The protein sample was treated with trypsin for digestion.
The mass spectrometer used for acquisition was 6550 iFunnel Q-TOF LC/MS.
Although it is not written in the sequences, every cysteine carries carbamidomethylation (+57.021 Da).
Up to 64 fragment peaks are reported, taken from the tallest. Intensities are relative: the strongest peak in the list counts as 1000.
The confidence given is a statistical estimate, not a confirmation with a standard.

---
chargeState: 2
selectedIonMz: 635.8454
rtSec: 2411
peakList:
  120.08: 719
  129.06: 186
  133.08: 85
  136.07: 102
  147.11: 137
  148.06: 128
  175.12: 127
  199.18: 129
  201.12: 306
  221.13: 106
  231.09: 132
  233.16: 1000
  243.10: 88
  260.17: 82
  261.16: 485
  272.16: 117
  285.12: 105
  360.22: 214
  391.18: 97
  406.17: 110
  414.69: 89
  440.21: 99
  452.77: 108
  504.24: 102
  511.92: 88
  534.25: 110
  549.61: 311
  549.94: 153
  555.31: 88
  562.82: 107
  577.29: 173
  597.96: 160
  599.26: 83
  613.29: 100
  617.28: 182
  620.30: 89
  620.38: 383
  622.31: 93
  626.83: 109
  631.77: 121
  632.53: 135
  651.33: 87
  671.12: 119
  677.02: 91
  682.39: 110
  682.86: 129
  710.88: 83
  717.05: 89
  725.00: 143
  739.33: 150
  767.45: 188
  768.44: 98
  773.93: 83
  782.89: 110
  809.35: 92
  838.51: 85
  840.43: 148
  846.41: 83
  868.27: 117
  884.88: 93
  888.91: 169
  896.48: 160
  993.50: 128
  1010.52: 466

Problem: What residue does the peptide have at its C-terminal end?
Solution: Residue: lysine (K).

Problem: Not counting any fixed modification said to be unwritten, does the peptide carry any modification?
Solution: No modification to report.

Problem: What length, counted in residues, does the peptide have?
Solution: 10 residues long.

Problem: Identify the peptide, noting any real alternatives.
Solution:
#1 FLNEFFLNVK (0.99)

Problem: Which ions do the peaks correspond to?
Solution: 120.08 F immonium | 147.11 y1 | 233.16 a2 | 261.16 b2 | 360.22 y3 | 504.24 b4 | 620.38 y5 | 626.83 precursor-18(2+) | 767.45 y6 | 896.48 y7 | 993.50 y8-17 | 1010.52 y8